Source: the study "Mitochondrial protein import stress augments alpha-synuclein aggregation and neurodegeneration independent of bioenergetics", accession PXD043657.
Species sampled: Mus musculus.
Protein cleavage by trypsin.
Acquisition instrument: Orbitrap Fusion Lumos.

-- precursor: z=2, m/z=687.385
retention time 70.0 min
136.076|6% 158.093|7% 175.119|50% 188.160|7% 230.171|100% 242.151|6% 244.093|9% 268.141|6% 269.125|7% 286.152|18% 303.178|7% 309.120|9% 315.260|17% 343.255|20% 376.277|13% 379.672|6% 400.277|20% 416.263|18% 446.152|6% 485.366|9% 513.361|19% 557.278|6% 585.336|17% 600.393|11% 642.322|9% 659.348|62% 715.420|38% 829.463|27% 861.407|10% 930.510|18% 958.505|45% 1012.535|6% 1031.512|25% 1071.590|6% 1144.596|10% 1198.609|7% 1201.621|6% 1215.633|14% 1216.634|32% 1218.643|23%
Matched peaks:
y1+ 175.119
y2+ 303.178
y3+ 416.263
y5+ 659.348
y7+ 861.407
y9+ 1031.512
b1+ 343.255
b2+ 400.277
b3+ 513.361
b4+ 600.393
b5+ 715.420
b6+ 829.463
b7+ 958.505
b8+ 1071.590
y1-NH3+ 158.093
y2-NH3+ 286.152
y5-NH3+ 642.322
a1+ 315.260
a3+ 485.366
a7+ 930.510
int IQ 242.151
int NE 244.093
int SDNE 446.152
tag ion 230.171
Candidate peptides:
* [+229.1629]-LGLSDNEIQR (99%)
Modifications: a TMT 6/10/11-plex tag on the N-terminus
Formula: C55[13C]4H101N16[15N]O20
Calculated mass: 1372.7513 Da
Matched intensity: 76%